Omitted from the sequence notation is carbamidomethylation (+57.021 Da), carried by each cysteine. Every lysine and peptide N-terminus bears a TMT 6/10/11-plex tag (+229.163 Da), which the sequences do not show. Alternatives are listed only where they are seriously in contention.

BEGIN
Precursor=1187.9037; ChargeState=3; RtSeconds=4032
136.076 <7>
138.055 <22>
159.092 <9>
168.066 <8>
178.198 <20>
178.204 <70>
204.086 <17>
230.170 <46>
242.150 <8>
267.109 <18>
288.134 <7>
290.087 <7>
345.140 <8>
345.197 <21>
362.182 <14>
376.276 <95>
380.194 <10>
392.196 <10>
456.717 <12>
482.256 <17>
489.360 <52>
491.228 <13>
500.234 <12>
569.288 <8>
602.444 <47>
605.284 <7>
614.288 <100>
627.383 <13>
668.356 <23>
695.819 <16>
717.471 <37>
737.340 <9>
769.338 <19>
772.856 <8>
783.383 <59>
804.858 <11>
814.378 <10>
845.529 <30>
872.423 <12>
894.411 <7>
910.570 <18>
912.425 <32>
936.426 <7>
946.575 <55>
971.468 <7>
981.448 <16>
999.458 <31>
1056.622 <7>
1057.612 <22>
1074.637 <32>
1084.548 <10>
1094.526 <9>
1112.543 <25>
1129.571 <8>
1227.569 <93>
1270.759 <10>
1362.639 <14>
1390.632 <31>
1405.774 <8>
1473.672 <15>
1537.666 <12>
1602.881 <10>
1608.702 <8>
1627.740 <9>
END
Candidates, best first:
1) DHSVDESLDYM[Oxidation]ATWNM[Oxidation]SMLQTQDIIK | 80%
2) DHSVDESLDYM[Oxidation]ATWNMSM[Oxidation]LQTQDIIK | 20%
Same sequence; the site is what is uncertain.
Protein match: Delta(3,5)-Delta(2,4)-dienoyl-CoA isomerase, mitochondrial (Ech1, O35459)
Protein positions: 283-308
Taxon: Mus musculus
Annotation for the leading candidate: 614.288 b9(2+), 376.276 y1, 1227.569 b9, 783.383 b5, 946.575 y6, 489.360 y2, 602.444 y3, 230.170 whole tag, 717.471 y4, 1074.637 y7, 912.425 b6, 999.458 b7, 1390.632 b10, 845.529 y5, 1112.543 b8, 668.356 b4, 1057.612 y7-NH3, 345.197 b1, 769.338 b11(2+), 482.256 b2, 981.448 b7-H2O, 695.819 b10(2+), 1473.672 b11-CH4SO, 1362.639 a10, 491.228 b7-H2O(2+), 500.234 b7(2+), 1537.666 b11, 456.717 b6(2+), 804.858 b12(2+), 392.196 b5(2+), 1084.548 a8, 1602.881 y12-CH4SO, 1094.526 b8-H2O, 159.092 imm. W, 1608.702 b12, 345.140 internal TQD, 569.288 b3, 242.150 internal LQ, 1056.622 y7-H2O, 605.284 b9-H2O(2+), 288.134 internal TW, 894.411 b6-H2O, 971.468 a7, 136.076 imm. Y

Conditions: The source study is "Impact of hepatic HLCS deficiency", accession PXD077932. The origin of the sample is Mus musculus. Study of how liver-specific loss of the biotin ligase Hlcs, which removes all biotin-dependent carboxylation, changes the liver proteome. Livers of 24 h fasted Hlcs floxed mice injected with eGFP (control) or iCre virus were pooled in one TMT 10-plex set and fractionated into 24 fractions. The sample: run type: fraction series; material: liver; genotype: Hlcs floxed; time: 24 h fasted; tmt mix: eGFP-injected control and iCre-injected Hlcs liver knockout; fraction: 14. Proteins were proteolysed with trypsin. The peptide ions were fragmented by HCD; the mass spectrometer was Orbitrap Fusion Lumos.